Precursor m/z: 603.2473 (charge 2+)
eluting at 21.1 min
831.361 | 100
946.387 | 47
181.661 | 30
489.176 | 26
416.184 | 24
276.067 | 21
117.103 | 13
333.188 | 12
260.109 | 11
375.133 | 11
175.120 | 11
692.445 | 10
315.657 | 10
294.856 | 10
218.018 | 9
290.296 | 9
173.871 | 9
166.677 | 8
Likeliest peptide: VC(cam)DPNGDDTGR
Confidence: high, 90%
PTMs: carbamidomethylation on C2; Theoretical neutral mass: 1204.4779 Da; Precursor error: +1.8 ppm; Explained intensity: 64%; Backbone bonds with an ion: 4 of 10; Measured neutral mass: 1204.480 Da
Fragment annotation:
y1	175.120
y3	333.188
y8	831.361
y8^2+	416.184
y9	946.387
b2	260.109
b3	375.133
internal-C(cam)D	276.067

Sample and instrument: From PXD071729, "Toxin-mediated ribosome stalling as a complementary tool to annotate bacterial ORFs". The biological source of the sample is Mycobacterium tuberculosis H37Rv. The digest was prepared with trypsin. Source instrument: Orbitrap Eclipse.